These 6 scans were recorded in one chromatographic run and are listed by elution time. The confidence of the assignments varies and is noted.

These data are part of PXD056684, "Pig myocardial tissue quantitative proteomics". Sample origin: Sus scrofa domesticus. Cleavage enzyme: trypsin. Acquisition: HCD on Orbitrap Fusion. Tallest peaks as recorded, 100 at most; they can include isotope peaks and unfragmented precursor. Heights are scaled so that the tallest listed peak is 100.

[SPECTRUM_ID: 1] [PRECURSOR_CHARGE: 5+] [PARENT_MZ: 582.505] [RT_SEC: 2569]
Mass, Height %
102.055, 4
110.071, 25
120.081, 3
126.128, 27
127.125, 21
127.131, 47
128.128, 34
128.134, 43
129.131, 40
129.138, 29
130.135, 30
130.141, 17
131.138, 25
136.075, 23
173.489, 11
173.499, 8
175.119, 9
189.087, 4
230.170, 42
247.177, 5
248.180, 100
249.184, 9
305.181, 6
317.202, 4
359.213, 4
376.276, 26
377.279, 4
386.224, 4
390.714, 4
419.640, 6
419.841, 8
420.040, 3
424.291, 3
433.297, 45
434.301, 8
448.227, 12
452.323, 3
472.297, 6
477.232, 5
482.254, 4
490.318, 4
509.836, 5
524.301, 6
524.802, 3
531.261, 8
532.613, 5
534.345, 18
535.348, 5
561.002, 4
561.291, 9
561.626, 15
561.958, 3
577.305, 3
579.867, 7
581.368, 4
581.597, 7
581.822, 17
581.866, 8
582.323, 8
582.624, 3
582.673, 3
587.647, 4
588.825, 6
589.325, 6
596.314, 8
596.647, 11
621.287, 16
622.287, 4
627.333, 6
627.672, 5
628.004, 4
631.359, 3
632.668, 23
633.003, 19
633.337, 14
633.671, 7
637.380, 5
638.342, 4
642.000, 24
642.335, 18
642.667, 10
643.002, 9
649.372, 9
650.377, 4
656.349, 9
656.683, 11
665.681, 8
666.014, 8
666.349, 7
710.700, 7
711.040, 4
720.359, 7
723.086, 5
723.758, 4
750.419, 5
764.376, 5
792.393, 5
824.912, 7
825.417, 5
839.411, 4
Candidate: [+229.1629]-TK[+229.1629]SC[+57.0215]SGVEFSTSGHAYTDTGK[+229.1629] via the M+1 peak - likely, 80%
Precursor neutral mass: 2907.489 Da (M+1 peak)
What each peak is:
| m/z | ion |
|---|---|
| 376.276 | y1 |
| 433.297 | y2 |
| 534.345 | y3 |
| 649.372 | y4 |
| 750.419 | y5 |
| 561.291 | y8^2+ |
| 642.000 | b14^3+ |
| 631.359 | y4-H2O |
| 102.055 | imm(E) |
| 110.071 | imm(H) |
| 120.081 | imm(F) |
| 136.075 | imm(Y) |
| 230.170 | whole tag |
| 126.128 | tag reporter |
| 127.125 | tag reporter |
| 127.131 | tag reporter |
| 128.128 | tag reporter |
| 128.134 | tag reporter |
| 129.131 | tag reporter |
| 129.138 | tag reporter |
| 130.135 | tag reporter |
| 130.141 | tag reporter |
| 131.138 | tag reporter |
| 377.279 | y1 iso1 |
| 434.301 | y2 iso1 |
| 535.348 | y3 iso1 |
| 642.335 | b14^3+ iso1 |
| 642.667 | b14^3+ iso2 |
| 643.002 | b14^3+ iso3 |
| 650.377 | y4 iso1 |

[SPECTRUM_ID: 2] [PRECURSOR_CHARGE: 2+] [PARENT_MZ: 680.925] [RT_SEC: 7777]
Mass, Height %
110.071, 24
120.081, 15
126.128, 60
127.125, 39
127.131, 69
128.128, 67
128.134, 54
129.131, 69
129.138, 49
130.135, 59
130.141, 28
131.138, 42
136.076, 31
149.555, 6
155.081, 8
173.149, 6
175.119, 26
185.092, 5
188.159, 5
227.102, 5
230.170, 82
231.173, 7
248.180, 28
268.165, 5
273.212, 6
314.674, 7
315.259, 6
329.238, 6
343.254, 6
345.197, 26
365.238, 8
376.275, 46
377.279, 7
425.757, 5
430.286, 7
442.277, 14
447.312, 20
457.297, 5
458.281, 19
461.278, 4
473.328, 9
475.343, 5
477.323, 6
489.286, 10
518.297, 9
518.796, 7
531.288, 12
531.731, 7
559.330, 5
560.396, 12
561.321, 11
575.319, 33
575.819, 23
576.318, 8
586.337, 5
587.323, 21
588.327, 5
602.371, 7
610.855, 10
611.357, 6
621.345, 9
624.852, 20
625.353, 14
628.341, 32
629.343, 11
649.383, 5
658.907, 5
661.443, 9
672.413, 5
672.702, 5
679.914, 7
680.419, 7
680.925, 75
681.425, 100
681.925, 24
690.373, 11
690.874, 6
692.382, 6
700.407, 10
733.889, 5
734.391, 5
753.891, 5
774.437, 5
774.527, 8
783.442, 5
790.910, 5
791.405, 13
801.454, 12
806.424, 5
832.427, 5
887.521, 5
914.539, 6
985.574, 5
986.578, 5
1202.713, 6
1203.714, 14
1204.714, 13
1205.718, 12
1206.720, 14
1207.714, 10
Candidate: [+229.1629]-DLELTLAK[+229.1629] - confident, 99%
Molecular formula: C56[13C]8H111N11[15N]2O18
Precursor neutral mass: 1359.835 Da
Order taken from the database: none
What each peak is:
| m/z | ion |
|---|---|
| 376.275 | y1 |
| 447.312 | y2 |
| 560.396 | y3 |
| 661.443 | y4 |
| 774.527 | y5 |
| 345.197 | b1 |
| 458.281 | b2 |
| 587.323 | b3 |
| 700.407 | b4 |
| 801.454 | b5 |
| 914.539 | b6 |
| 985.574 | b7 |
| 783.442 | b5-H2O |
| 430.286 | a2 |
| 559.330 | a3 |
| 672.413 | precursor-NH3^2+ |
| 680.925 | precursor^2+ |
| 230.170 | whole tag |
| 126.128 | tag reporter |
| 127.125 | tag reporter |
| 127.131 | tag reporter |
| 128.128 | tag reporter |
| 128.134 | tag reporter |
| 129.131 | tag reporter |
| 129.138 | tag reporter |
| 130.135 | tag reporter |
| 130.141 | tag reporter |
| 131.138 | tag reporter |
| 231.173 | whole tag iso1 |
| 377.279 | y1 iso1 |
| 588.327 | b3 iso1 |
| 681.425 | precursor^2+ iso1 |
| 681.925 | precursor^2+ iso2 |
| 986.578 | b7 iso1 |

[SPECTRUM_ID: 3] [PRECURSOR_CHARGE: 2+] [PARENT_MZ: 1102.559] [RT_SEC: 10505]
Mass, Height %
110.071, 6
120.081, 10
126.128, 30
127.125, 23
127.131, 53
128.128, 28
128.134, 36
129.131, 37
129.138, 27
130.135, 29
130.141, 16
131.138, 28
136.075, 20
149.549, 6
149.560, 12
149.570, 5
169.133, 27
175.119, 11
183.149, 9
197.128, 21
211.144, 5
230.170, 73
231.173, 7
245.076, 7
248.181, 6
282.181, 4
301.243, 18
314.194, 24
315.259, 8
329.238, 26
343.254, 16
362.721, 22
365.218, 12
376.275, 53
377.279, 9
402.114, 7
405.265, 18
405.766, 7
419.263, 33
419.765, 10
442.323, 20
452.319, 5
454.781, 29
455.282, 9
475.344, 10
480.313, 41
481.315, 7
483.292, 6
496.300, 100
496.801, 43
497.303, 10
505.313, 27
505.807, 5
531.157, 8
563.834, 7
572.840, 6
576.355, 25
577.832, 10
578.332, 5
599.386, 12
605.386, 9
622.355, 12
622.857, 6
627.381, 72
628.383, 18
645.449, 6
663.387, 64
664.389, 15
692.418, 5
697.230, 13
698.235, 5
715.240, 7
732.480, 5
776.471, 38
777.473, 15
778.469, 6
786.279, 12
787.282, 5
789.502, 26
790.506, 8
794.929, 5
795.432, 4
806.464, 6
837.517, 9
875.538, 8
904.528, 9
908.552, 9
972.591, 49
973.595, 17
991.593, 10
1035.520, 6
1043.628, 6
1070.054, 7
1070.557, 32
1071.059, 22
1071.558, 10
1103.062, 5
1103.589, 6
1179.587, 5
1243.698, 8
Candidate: [+229.1629]-VLYSNM[+15.9949]LGEENAYLWR via the M+1 peak - unlikely, 35%
Precursor neutral mass: 2203.103 Da (M+1 peak)
What each peak is:
| m/z | ion |
|---|---|
| 175.119 | y1 |
| 329.238 | b1 |
| 442.323 | b2 |
| 605.386 | b3 |
| 692.418 | b4 |
| 806.464 | b5 |
| 301.243 | a1 |
| 778.469 | a5 |
| 1070.054 | precursor-CH4SO^2+ |
| 136.075 | imm(Y) |
| 230.170 | whole tag |
| 126.128 | tag reporter |
| 127.125 | tag reporter |
| 127.131 | tag reporter |
| 128.128 | tag reporter |
| 128.134 | tag reporter |
| 129.131 | tag reporter |
| 129.138 | tag reporter |
| 130.135 | tag reporter |
| 130.141 | tag reporter |
| 131.138 | tag reporter |
| 231.173 | whole tag iso1 |
| 1070.557 | precursor-CH4SO^2+ iso1 |
| 1071.059 | precursor-CH4SO^2+ iso2 |
| 1071.558 | precursor-CH4SO^2+ iso3 |

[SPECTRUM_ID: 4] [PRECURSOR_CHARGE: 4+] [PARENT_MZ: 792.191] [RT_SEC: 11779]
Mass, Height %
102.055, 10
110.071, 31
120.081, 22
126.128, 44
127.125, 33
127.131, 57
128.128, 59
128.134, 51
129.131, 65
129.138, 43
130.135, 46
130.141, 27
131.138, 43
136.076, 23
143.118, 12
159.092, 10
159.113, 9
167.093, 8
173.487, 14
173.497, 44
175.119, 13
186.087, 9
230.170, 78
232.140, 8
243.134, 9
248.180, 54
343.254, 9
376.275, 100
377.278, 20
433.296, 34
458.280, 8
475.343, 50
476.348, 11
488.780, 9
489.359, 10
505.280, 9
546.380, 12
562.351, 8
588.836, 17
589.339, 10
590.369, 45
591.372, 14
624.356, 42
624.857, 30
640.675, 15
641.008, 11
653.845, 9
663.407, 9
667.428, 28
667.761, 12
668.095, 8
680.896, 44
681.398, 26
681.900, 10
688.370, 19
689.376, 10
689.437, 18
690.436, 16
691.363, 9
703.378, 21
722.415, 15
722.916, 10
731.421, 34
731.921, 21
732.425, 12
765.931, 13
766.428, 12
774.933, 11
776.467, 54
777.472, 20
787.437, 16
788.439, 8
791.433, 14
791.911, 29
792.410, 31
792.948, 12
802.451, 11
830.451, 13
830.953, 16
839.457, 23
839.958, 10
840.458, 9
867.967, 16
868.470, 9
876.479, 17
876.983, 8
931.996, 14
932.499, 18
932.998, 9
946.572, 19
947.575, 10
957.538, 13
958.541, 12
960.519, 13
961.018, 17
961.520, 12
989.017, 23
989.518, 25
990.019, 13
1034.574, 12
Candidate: [+229.1629]-MK[+229.1629]EELSALTSEGQGGLEGISVDVK[+229.1629] via the M+1 peak - confident, 99%
Molecular formula: C128[13C]12H237N30[15N]3O46S
Precursor neutral mass: 3164.735 Da (M+1 peak)
Order taken from the database: M1-E4, L5-S6, L16-E17, G18-I19
What each peak is:
| m/z | ion |
|---|---|
| 376.275 | y1 |
| 475.343 | y2 |
| 590.369 | y3 |
| 689.437 | y4 |
| 776.467 | y5 |
| 946.572 | y7 |
| 488.780 | b4^2+ |
| 588.836 | b6^2+ |
| 624.356 | b7^2+ |
| 680.896 | b8^2+ |
| 731.421 | b9^2+ |
| 774.933 | b10^2+ |
| 839.457 | b11^2+ |
| 867.967 | b12^2+ |
| 931.996 | b13^2+ |
| 989.017 | b15^2+ |
| 722.415 | b9-H2O^2+ |
| 765.931 | b10-H2O^2+ |
| 830.451 | b11-H2O^2+ |
| 787.437 | precursor-H2O^4+ |
| 186.087 | internal-GQ |
| 243.134 | internal-EL |
| 102.055 | imm(E) |
| 230.170 | whole tag |
| 126.128 | tag reporter |
| 127.125 | tag reporter |
| 127.131 | tag reporter |
| 128.128 | tag reporter |
| 128.134 | tag reporter |
| 129.131 | tag reporter |
| 129.138 | tag reporter |
| 130.135 | tag reporter |
| 130.141 | tag reporter |
| 131.138 | tag reporter |
| 377.278 | y1 iso1 |
| 476.348 | y2 iso1 |
| 589.339 | b6^2+ iso1 |
| 591.372 | y3 iso1 |
| 624.857 | b7^2+ iso1 |
| 681.398 | b8^2+ iso1 |
| 681.900 | b8^2+ iso2 |
| 690.436 | y4 iso1 |
| 722.916 | b9-H2O^2+ iso1 |
| 731.921 | b9^2+ iso1 |
| 732.425 | b9^2+ iso2 |
| 766.428 | b10-H2O^2+ iso1 |
| 777.472 | y5 iso1 |
| 830.953 | b11-H2O^2+ iso1 |
| 839.958 | b11^2+ iso1 |
| 840.458 | b11^2+ iso2 |
| 868.470 | b12^2+ iso1 |
| 932.499 | b13^2+ iso1 |
| 932.998 | b13^2+ iso2 |
| 947.575 | y7 iso1 |
| 989.518 | b15^2+ iso1 |
| 990.019 | b15^2+ iso2 |

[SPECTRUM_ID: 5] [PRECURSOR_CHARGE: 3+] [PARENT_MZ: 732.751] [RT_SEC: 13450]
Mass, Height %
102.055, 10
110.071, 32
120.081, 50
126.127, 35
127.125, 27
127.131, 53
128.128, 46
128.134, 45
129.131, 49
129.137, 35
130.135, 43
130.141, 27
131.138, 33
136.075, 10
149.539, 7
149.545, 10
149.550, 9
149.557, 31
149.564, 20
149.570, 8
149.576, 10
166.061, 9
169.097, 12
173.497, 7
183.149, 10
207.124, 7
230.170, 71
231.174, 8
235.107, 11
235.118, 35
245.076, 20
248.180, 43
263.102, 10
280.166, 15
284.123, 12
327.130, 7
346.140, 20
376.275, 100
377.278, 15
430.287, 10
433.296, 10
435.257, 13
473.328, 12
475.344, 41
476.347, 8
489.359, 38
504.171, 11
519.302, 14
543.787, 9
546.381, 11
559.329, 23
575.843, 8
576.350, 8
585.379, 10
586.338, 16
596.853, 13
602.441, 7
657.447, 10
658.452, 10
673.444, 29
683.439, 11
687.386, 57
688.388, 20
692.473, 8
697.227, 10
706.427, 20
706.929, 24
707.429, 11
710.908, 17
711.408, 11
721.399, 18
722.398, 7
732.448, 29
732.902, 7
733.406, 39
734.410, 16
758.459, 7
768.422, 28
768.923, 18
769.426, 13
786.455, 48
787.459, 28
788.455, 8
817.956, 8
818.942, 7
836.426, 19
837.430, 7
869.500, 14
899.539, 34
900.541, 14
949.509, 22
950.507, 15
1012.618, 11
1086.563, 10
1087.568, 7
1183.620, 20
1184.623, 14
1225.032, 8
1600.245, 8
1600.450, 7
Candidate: [+229.1629]-SLEQVLLPHIDTFLQGR via the M+1 peak - confident, 99%
Molecular formula: C97[13C]4H164N25[15N]O28
Precursor neutral mass: 2195.231 Da (M+1 peak)
Order taken from the database: S1-L2, T12-R17
What each peak is:
| m/z | ion |
|---|---|
| 721.399 | y6 |
| 836.426 | y7 |
| 949.509 | y8 |
| 1086.563 | y9 |
| 543.787 | y9^2+ |
| 1183.620 | y10 |
| 430.287 | b2 |
| 559.329 | b3 |
| 687.386 | b4 |
| 786.455 | b5 |
| 899.539 | b6 |
| 1012.618 | b7 |
| 758.459 | a5 |
| 102.055 | imm(E) |
| 110.071 | imm(H) |
| 120.081 | imm(F) |
| 230.170 | whole tag |
| 126.127 | tag reporter |
| 127.125 | tag reporter |
| 127.131 | tag reporter |
| 128.128 | tag reporter |
| 128.134 | tag reporter |
| 129.131 | tag reporter |
| 129.137 | tag reporter |
| 130.135 | tag reporter |
| 130.141 | tag reporter |
| 131.138 | tag reporter |
| 231.174 | whole tag iso1 |
| 688.388 | b4 iso1 |
| 722.398 | y6 iso1 |
| 787.459 | b5 iso1 |
| 837.430 | y7 iso1 |
| 900.541 | b6 iso1 |
| 950.507 | y8 iso1 |
| 1087.568 | y9 iso1 |
| 1184.623 | y10 iso1 |

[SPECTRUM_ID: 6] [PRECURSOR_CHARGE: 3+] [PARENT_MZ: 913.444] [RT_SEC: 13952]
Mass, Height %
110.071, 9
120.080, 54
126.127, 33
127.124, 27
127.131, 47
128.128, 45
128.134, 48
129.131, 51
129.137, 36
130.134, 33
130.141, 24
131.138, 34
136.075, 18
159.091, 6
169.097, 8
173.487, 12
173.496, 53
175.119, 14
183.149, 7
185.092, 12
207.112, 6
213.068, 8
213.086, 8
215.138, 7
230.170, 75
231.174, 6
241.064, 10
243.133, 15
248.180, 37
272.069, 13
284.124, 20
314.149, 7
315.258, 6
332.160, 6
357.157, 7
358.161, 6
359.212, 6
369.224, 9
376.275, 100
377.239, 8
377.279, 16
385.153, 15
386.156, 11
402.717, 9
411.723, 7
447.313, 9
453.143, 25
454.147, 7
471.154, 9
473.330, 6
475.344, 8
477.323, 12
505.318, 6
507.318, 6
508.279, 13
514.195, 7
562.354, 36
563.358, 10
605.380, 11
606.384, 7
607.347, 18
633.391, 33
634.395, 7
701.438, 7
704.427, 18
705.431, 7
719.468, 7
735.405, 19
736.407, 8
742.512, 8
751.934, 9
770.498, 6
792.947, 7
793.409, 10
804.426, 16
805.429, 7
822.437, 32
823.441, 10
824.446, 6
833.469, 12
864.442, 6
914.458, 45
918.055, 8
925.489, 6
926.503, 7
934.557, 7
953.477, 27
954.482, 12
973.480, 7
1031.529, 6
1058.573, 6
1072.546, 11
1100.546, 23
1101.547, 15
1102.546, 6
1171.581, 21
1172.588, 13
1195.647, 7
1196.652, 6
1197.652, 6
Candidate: [+229.1629]-FMVQSMFAPADTSDM[+15.9949]EAAWK[+229.1629] via the M+1 peak - likely, 80% or [+229.1629]-FMVQSMFAP[+15.9949]ADTSDMEAAWK[+229.1629] via the M+1 peak - unlikely, 15%
Precursor neutral mass: 2737.310 Da (M+1 peak)
What each peak is for the first candidate:
| m/z | ion |
|---|---|
| 376.275 | y1 |
| 562.354 | y2 |
| 633.391 | y3 |
| 704.427 | y4 |
| 833.469 | y5 |
| 377.239 | b1 |
| 508.279 | b2 |
| 607.347 | b3 |
| 735.405 | b4 |
| 822.437 | b5 |
| 953.477 | b6 |
| 1100.546 | b7 |
| 1171.581 | b8 |
| 1031.529 | y7-CH4SO |
| 804.426 | b5-H2O |
| 1072.546 | a7 |
| 284.124 | internal-PAD |
| 120.080 | imm(F) |
| 159.091 | imm(W) |
| 230.170 | whole tag |
| 126.127 | tag reporter |
| 127.124 | tag reporter |
| 127.131 | tag reporter |
| 128.128 | tag reporter |
| 128.134 | tag reporter |
| 129.131 | tag reporter |
| 129.137 | tag reporter |
| 130.134 | tag reporter |
| 130.141 | tag reporter |
| 131.138 | tag reporter |
| 231.174 | whole tag iso1 |
| 377.279 | y1 iso1 |
| 563.358 | y2 iso1 |
| 634.395 | y3 iso1 |
| 705.431 | y4 iso1 |
| 736.407 | b4 iso1 |
| 805.429 | b5-H2O iso1 |
| 823.441 | b5 iso1 |
| 824.446 | b5 iso2 |
| 954.482 | b6 iso1 |
| 1101.547 | b7 iso1 |
| 1102.546 | b7 iso2 |
| 1172.588 | b8 iso1 |